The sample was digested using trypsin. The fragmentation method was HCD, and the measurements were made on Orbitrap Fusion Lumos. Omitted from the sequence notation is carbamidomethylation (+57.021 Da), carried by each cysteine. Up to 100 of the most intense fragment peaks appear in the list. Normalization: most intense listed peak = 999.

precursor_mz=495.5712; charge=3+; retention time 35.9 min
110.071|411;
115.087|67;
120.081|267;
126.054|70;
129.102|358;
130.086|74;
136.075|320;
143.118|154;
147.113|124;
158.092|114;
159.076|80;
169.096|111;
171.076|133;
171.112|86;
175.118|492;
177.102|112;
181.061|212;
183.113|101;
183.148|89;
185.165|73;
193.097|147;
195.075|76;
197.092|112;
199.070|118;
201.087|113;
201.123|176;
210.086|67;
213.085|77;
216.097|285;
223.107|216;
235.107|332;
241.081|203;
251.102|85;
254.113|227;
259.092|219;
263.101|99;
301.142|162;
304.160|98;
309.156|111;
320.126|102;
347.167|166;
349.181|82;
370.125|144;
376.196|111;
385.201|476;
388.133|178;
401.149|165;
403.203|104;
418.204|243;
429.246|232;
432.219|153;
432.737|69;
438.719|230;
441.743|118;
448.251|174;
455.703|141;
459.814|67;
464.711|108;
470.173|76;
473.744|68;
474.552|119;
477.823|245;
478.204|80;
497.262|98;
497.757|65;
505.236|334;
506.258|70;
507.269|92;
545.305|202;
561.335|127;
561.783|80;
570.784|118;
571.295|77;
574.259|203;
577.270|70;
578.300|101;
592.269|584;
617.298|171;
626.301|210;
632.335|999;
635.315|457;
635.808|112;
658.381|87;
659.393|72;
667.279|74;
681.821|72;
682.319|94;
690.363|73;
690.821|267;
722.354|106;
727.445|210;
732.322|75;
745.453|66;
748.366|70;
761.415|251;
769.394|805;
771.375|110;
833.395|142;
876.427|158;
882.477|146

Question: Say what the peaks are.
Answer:
175.118  y1
304.160  y2
432.219  y3
545.305  y4
632.335  y5
769.394  y6
385.201  y6^2
882.477  y7
441.743  y7^2
506.258  y8^2
570.784  y9^2
216.097  b2
158.092  y1-17
376.196  y6-18^2
432.737  y7-18^2
497.262  y8-18^2
561.783  y9-18^2
626.301  y10-18^2
690.821  y11-17^2
199.070  b2-17
370.125  internal-EEE-18
388.133  internal-EEE
110.071  imm H

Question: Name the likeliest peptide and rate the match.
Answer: SQEEEIHSLQER, probability 0.99

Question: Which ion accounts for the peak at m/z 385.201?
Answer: That peak, m/z 385.201, is y6^2: the last 6 residues (HSLQER), charge 2+.

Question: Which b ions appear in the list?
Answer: b2.

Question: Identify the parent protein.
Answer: Uncharacterized protein (At3g03560, F4J152), residues 47 to 58; number of other genes with the same peptide: 2.

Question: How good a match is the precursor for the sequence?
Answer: The error is +1.0 ppm, given a calculated m/z of 495.5707.